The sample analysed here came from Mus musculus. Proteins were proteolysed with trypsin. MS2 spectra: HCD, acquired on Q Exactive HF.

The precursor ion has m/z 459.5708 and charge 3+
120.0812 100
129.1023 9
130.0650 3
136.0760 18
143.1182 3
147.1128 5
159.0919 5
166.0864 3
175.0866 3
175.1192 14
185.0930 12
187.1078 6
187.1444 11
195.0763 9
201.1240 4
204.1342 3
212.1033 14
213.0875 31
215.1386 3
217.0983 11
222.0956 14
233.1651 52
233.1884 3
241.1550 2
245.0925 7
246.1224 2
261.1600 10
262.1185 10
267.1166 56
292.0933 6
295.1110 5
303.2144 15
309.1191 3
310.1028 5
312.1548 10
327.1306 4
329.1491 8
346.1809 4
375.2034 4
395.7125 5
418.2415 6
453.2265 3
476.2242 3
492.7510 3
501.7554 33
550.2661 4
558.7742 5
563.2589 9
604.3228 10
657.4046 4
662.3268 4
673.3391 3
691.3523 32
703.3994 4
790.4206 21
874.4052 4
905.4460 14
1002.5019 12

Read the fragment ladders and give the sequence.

Precursor: m/z 459.5708; charge: 3+; neutral mass: 1375.691 Da.

The y ions, taken from the C-terminus, build up from water plus a proton (19.018):
y1 147.1128: +128.0950 = K
y2 303.2144: +156.1016 = R
y3 418.2415: +115.0271 = D
y4 604.3228: +186.0813 = W
y5 691.3523: +87.0295 = S
y6 790.4206: +99.0683 = V
y7 905.4460: +115.0254 = D
y8 1002.5019: +97.0559 = P
Delta (MH+ - last y): 374.20 = a gap, left open

b series, N-terminal residue first, counted from a proton (1.007):
b2 261.1600: +260.1527 = a mass that would fit F + L/I
b3 375.2034: +114.0434 = N

Partial sequence: {260.1527}NPDVSWDRK.

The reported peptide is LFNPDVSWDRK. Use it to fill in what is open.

260.1527: LF, 260.152 by calculation
Total: 1375.688 Da calculated, 1375.691 Da from the precursor.

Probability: 0.99
Annotated peaks: y1 at 147.1128, y2 at 303.2144, y3 at 418.2415, y4 at 604.3228, y5 at 691.3523, y5^2+ at 346.1809, y6 at 790.4206, y6^2+ at 395.7125, y7 at 905.4460, y7^2+ at 453.2265, y8 at 1002.5019, y8^2+ at 501.7554, y9^2+ at 558.7742, b2 at 261.1600, b3 at 375.2034, y1-18 at 129.1023, y5-18 at 673.3391, y8-18^2+ at 492.7510, y9-17^2+ at 550.2661, a2 at 233.1651, int(PD-28) at 185.0930, int(VS) at 187.1078, int(NP) at 212.1033, int(PD) at 213.0875, int(FN) at 262.1185, int(PDV) at 312.1548, int(NPD) at 327.1306, imm F at 120.0812, imm W at 159.0919